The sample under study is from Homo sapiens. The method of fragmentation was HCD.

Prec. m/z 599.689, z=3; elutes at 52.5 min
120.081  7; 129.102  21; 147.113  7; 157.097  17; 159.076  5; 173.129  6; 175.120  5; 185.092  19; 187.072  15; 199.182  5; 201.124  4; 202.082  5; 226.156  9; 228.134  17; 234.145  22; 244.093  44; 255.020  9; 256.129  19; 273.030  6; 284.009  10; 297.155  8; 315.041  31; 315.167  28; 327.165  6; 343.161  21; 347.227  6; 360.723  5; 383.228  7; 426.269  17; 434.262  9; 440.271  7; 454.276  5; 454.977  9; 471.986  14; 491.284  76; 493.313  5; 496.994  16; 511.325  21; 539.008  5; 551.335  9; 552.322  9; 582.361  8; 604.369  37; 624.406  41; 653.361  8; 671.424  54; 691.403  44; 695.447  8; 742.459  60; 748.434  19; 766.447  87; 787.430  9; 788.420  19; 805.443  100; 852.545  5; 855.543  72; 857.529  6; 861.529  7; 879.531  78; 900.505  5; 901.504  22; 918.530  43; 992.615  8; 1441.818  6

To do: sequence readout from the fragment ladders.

The neutral mass of the precursor (m/z 599.689, 3+) is 1796.045 Da.

y ladder, read from the C-terminal end, beginning with water plus a proton (19.018):
y1 147.113: +128.095 = K
y2 234.145: +87.032 = S
y3 347.227: +113.082 = L/I
y4 434.262: +87.035 = S
y5 491.284: +57.022 = G
y6 604.369: +113.085 = L/I
y7 691.403: +87.034 = S
y8 805.443: +114.040 = N
y9 918.530: +113.087 = L/I
Intact peptide (MH+) less the final y ion: 878.52 = an unassigned stretch

The b series is read from the N-terminus and starts from a proton (1.007):
b2 185.092: +184.085 = a gap that could be P + S
b3 256.129: +71.037 = A
b? 552.322: +296.193 = an unassigned stretch
b? 653.361: +101.039 = T
b? 766.447: +113.086 = L/I
b? 879.531: +113.084 = L/I
b? 992.615: +113.084 = L/I

Together the steps give <gap 184.085>A<gap 296.193>TLLLNSLGSLSK, with each open stretch written as its mass. Read L as L or I.

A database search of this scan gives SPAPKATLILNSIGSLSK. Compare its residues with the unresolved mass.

SP weighs 184.085, for the gap of 184.085.
PKA weighs 296.185, for the gap of 296.193.
The peptide's calculated mass is 1796.041 Da.

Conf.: near certain, 99%
Explained peaks: y1-H2O at 129.102, y1 at 147.113, a2 at 157.097, internal-SI-CO at 173.129, b2 at 185.092, internal-SI at 201.124, internal-NS at 202.082, internal-PK at 226.156, a3 at 228.134, y2 at 234.145, b3 at 256.129, internal-LNS-H2O at 297.155, internal-LNS at 315.167, y3 at 347.227, y4 at 434.262, b9++ at 440.271, y5 at 491.284, internal-PKATL at 511.325, b6 at 552.322, y6 at 604.369, internal-PKATLI at 624.406, b7 at 653.361, y7 at 691.403, b8-H2O at 748.434, b8 at 766.447, y8-H2O at 787.430, y8-NH3 at 788.420, y8 at 805.443, b9-H2O at 861.529, b9 at 879.531, y9-H2O at 900.505, y9-NH3 at 901.504, y9 at 918.530, b10 at 992.615